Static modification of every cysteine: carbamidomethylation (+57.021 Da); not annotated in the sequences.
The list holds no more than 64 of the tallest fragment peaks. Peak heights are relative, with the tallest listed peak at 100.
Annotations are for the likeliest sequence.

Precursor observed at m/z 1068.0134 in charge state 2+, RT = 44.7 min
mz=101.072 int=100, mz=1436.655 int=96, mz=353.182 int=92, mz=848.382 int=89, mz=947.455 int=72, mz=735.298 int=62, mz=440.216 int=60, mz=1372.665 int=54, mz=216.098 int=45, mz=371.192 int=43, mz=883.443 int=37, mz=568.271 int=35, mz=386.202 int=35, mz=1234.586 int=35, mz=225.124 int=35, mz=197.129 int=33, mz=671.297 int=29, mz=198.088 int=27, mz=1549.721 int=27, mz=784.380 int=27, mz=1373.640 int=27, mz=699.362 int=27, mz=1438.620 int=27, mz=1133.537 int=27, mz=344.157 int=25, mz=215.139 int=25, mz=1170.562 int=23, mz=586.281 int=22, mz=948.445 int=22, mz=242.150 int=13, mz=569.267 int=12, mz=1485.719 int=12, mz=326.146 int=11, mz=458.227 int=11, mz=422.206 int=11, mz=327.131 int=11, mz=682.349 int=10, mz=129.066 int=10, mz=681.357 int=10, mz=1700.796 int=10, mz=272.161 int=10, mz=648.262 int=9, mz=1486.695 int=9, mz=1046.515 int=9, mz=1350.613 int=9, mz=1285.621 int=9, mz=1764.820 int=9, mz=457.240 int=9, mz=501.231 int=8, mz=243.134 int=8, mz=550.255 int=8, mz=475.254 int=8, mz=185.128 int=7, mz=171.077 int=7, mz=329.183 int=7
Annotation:
- 185.13: y1
- 272.16: y2
- 386.20: y3
- 501.23: y4
- 648.26: y5
- 735.30: y6
- 848.38: y7
- 947.46: y8
- 1046.52: y9
- 1133.54: y10
- 1234.59: y11
- 1436.66: y13
- 1549.72: y14
- 1764.82: y16
- 243.13: b2
- 371.19: b3
- 458.23: b4
- 586.28: b5
- 699.36: b6
- 671.30: y6-CH4SO
- 784.38: y7-CH4SO
- 1285.62: y12-CH4SO
- 1372.67: y13-CH4SO
- 225.12: b2-H2O
- 353.18: b3-H2O
- 440.22: b4-H2O
- 568.27: b5-H2O
- 569.27: b5-NH3
- 681.36: b6-H2O
- 682.35: b6-NH3
- 1170.56: b11-H2O
- 215.14: a2
- 198.09: internal-QS-H2O
- 216.10: internal-QS
- 242.15: internal-LQ
- 326.15: internal-QSQ-H2O
- 329.18: internal-LQS
- 344.16: internal-QSQ
- 457.24: internal-LQSQ
- 101.07: Q immonium
Top hit: ELQSQISDTSVVLSM(+15.99)DNSR(+10.01) (confident, 99%)
Theoretical neutral mass: 2134.0087 Da | Backbone bonds with an ion: 16 of 18 | Observed mass: 2134.012 Da

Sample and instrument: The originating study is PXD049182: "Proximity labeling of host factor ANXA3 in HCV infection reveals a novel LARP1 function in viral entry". The sample: organism: Homo sapiens; hepatitis C virus; strain: Huh7.5; material: cell lysate streptavidin pull-down; extract: biotinylated proteins, streptavidin enrichment, in-gel trypsin digest. The protease here was trypsin. Instrument used: Q Exactive. Fragmentation used: HCD.